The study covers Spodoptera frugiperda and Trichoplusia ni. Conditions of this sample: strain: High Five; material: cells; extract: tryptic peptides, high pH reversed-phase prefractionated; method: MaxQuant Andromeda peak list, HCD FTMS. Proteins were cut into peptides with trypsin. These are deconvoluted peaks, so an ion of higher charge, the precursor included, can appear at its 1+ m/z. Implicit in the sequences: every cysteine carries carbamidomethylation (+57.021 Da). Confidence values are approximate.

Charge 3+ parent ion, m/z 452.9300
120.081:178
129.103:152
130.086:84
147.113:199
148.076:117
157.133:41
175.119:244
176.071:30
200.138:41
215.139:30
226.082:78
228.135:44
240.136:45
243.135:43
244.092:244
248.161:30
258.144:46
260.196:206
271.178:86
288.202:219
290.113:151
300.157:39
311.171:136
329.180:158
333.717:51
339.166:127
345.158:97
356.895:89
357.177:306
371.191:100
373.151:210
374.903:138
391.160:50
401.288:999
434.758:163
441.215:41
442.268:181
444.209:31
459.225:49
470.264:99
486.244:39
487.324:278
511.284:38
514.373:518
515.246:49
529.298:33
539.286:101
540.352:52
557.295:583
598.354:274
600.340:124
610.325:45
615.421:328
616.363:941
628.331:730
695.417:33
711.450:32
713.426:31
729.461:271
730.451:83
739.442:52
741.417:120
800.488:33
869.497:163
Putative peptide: KEALDALENLLK (0.99)
Modified residues: none
Formula: C60H105N15O20
Theoretical neutral mass: 1355.7660 Da
Error: +1.6 ppm
Cleavages seen: 9 of 11
Taxon: Trichoplusia ni
Order taken from the database: K1-E2, N9-L10
Matched peaks:
120.081:178 = ?
129.103:152 = y1-18
130.086:84 = y1-17
147.113:199 = y1
148.076:117 = ?
157.133:41 = ?
175.119:244 = ?
176.071:30 = ?
200.138:41 = NL-28 internal
215.139:30 = LE-28 internal
226.082:78 = EN-18 internal
228.135:44 = NL internal
240.136:45 = b2-18
243.135:43 = LE internal
244.092:244 = EN internal
248.161:30 = ?
258.144:46 = b2
260.196:206 = y2
271.178:86 = ?
288.202:219 = ?
290.113:151 = ?
300.157:39 = ALD internal
311.171:136 = b3-18
329.180:158 = b3
333.717:51 = ?
339.166:127 = LEN-18 internal
345.158:97 = ?
356.895:89 = ?
357.177:306 = LEN internal
371.191:100 = ALDA internal
373.151:210 = ?
374.903:138 = ?
391.160:50 = ?
401.288:999 = ?
434.758:163 = ?
441.215:41 = ?
442.268:181 = b4
444.209:31 = ?
459.225:49 = ?
470.264:99 = LENL internal
486.244:39 = ?
487.324:278 = y4
511.284:38 = ?
514.373:518 = ?
515.246:49 = ?
529.298:33 = a5
539.286:101 = b5-18
540.352:52 = ?
557.295:583 = b5
598.354:274 = y5-18
600.340:124 = ?
610.325:45 = b6-18
615.421:328 = ?
616.363:941 = y5
628.331:730 = b6
695.417:33 = ?
711.450:32 = y6-18
713.426:31 = ?
729.461:271 = y6
730.451:83 = ?
739.442:52 = ?
741.417:120 = b7
800.488:33 = y7
869.497:163 = ?